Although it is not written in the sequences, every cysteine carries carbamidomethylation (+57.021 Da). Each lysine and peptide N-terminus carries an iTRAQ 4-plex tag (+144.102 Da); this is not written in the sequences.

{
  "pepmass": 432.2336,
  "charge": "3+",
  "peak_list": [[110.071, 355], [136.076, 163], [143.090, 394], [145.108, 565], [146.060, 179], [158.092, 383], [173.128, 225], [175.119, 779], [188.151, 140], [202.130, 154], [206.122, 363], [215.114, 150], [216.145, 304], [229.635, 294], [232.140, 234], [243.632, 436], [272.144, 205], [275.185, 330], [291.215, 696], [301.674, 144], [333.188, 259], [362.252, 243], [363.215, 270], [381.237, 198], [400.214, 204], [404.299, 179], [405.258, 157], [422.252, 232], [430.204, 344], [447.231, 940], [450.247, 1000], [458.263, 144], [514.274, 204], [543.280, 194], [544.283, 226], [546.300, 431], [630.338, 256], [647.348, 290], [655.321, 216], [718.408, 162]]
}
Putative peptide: AFSPTTVNTGR, high, 99%
Formula: C53[13C]3H91N16[15N]O18
Intensity explained: 52%
Bond coverage: 9 of 10
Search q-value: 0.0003
Species: Mus musculus
Neutral mass: 1293.679 Da
Fragment annotation: 450.247 = b3, 447.231 = y4, 175.119 = y1, 145.108 = tag ion, 546.300 = y5, 158.092 = y1-NH3, 430.204 = y4-NH3, 216.145 = b1, 647.348 = y6, 363.215 = b2, 333.188 = y3, 630.338 = b5-H2O, 232.140 = y2, 422.252 = a3, 215.114 = y2-NH3, 188.151 = a1

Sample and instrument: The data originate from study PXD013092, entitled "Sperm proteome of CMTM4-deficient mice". In terms of species, the sample is from Mus musculus. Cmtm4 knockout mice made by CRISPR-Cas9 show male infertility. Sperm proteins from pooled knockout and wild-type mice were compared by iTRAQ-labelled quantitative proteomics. Recorded for this sample: material: sperm; itraq mix: Cmtm4 knockout and wild type. Digest: trypsin. The peptides were measured on Q Exactive.